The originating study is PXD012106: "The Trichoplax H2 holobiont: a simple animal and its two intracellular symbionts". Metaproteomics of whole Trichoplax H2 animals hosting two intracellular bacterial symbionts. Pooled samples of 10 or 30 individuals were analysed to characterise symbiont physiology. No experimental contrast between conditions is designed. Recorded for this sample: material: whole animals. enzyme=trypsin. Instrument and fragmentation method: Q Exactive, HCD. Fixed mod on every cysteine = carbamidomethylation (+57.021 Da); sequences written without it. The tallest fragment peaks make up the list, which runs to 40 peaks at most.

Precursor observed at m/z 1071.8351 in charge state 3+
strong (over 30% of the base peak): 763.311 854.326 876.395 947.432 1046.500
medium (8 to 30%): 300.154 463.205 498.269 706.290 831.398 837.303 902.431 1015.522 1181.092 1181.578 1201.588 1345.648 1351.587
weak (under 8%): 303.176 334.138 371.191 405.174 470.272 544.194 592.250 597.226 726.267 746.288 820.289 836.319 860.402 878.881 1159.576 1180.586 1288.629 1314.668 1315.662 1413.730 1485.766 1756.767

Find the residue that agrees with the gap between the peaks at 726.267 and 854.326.
The spacing comes out at 128.059. That corresponds to glutamine (Q), residue mass 128.059.

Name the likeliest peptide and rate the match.
1. YFNGDEQPPFGVGFEAIGEIVALGNECQR - confident

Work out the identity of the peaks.
303.176 [y2] | 463.205 [y3] | 592.250 [y4] | 706.290 [y5] | 763.311 [y6] | 876.395 [y7] | 947.432 [y8] | 1046.500 [y9] | 1159.576 [y10] | 1288.629 [y11] | 1345.648 [y12] | 1180.586 [y22 2+] | 597.226 [b5] | 726.267 [b6] | 854.326 [b7] | 1351.587 [b12] | 746.288 [y6-NH3] | 836.319 [b7-H2O] | 837.303 [b7-NH3] | 300.154 [int(IGE)] | 334.138 [int(GFE)] | 371.191 [int(EAIG)] | 405.174 [int(GFEA)] | 498.269 [int(PPFGV)] | 1181.092 [y22 2+ 13C]

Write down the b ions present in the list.
b5, b6, b7 and b12.

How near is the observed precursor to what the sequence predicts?
Computed m/z 1071.8364, giving -1.2 ppm error.

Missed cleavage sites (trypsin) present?
Count: 0.

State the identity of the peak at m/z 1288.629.
The peak at m/z 1288.629 comes from y11, that is, the last 11 residues (EIVALGNECQR), charge 1+.